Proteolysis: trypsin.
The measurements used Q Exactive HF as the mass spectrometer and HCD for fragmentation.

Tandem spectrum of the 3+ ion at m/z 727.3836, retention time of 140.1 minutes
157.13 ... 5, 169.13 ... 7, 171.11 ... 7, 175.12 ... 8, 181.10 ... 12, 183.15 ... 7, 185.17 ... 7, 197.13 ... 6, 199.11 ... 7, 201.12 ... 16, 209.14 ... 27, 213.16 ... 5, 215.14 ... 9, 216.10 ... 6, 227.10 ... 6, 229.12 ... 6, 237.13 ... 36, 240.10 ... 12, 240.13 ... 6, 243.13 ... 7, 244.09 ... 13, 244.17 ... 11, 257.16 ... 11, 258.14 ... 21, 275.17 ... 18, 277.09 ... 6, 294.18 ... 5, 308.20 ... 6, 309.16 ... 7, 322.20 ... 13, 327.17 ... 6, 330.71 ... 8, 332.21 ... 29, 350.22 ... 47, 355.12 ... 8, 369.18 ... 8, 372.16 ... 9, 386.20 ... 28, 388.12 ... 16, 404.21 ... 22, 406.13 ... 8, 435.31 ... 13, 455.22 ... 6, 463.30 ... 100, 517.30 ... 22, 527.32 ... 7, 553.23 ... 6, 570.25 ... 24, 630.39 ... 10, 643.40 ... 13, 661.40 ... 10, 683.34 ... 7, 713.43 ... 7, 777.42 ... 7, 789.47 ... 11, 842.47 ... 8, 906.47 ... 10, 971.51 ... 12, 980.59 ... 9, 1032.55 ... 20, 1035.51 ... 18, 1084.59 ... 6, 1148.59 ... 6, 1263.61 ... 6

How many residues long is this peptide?
Number of residues: 18.

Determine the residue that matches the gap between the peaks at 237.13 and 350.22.
Between the peaks lies a gap of 113.09, matching leucine or isoleucine (L/I), for which the residue mass is 113.08.

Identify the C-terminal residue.
K, that is, lysine.

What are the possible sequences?
HVLLPTQQDIEEM[+15.9949]LLEQK
Conf.: 99%

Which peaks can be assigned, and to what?
b4 463.30
b3 350.22
b2 237.13
b3-H2O 332.21
a2 209.14
internal PTQQD 570.25
y3 404.21
y4 517.30
y2-NH3 258.14
b9 1032.55
y2 275.17
y8 1035.51
internal DI-CO 201.12
internal EEM[+15.9949]-H2O 388.12
a4 435.31
b6-H2O 643.40
internal QD 244.09
b6-H2O^2 322.20
y8-CH4SO 971.51
internal PT-H2O 181.10
b7 789.47
y2-H2O 257.16
b6 661.40
y7 906.47
y5 630.39
internal IE-CO 215.14
y7-CH4SO 842.47
internal EEM[+15.9949] 406.13
internal IE 243.13
internal VL-CO 185.17
y6 777.42
internal PT-CO 171.11
internal PT 199.11
internal PTQQDI 683.34
internal PTQ-H2O 309.16
internal QD-CO 216.10
y9-CH4SO 1084.59
y9 1148.59
internal PTQ 327.17
internal DI 229.12
internal EM[+15.9949] 277.09
y10 1263.61
internal VL 213.16

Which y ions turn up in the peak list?
y2, y3, y4, y5, y6, y7, y8, y9 and y10.